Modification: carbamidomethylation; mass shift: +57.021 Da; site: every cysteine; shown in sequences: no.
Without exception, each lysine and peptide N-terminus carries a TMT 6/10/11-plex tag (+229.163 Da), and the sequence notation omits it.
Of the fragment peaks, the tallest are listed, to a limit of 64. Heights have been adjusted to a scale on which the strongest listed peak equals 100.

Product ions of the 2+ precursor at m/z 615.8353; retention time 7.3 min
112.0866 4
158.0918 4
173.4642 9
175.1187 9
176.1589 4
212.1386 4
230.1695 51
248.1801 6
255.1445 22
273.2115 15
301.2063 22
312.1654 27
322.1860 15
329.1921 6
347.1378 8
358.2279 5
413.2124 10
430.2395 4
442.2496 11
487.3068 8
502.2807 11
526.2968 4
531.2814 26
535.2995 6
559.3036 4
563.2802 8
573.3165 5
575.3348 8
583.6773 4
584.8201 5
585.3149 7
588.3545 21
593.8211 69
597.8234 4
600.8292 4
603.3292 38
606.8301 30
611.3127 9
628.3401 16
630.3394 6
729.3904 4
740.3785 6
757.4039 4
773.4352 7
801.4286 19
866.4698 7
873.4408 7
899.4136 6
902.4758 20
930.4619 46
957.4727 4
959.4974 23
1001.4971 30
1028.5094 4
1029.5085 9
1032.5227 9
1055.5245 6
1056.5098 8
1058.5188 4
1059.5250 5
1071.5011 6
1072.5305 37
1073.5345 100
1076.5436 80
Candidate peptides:
  AGGSTPTTGPR, probability 0.99
Modifications: only the fixed ones; Calculated monoisotopic mass: 1229.6567 Da; Mass error: -0.5 ppm; Matched intensity: 43%; Bonds covered: 8 of 10; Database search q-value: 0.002; Taxon: Chaetomium thermophilum; Order not fixed by the main ion series: G3-S4, P6-T7
Identified fragments:
* 112.0866 = imm R-NH3
* 158.0918 = y1-NH3
* 175.1187 = y1
* 230.1695 = whole tag
* 255.1445 = y2-NH3
* 273.2115 = a1
* 301.2063 = b1
* 312.1654 = y3-NH3
* 329.1921 = y3
* 358.2279 = b2
* 413.2124 = y4-NH3
* 430.2395 = y4
* 502.2807 = b4
* 575.3348 = a5
* 585.3149 = b5-H2O
* 603.3292 = b5
* 606.8301 = parent-H2O²⁺
* 611.3127 = y6-NH3
* 628.3401 = y6
* 729.3904 = y7
* 773.4352 = a7
* 801.4286 = b7
* 873.4408 = y9
* 902.4758 = b8
* 930.4619 = y10
* 959.4974 = b9

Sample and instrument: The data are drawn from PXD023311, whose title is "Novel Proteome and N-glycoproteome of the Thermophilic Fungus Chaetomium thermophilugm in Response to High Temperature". Organism: Thermochaetoides thermophila. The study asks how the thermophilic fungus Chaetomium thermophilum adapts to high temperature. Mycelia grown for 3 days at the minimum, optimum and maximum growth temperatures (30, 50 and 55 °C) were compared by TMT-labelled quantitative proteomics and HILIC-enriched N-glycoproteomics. Experimental condition: strain: CGMCC 3.17990; material: mycelium; medium: CCM medium; time: 3 days growth; temperature: 30, 50 and 55 °C mixed in one TMT set; fraction: 5. Digestion protease: trypsin. The mass spectrometer used was Q Exactive Plus, with HCD as the fragmentation method.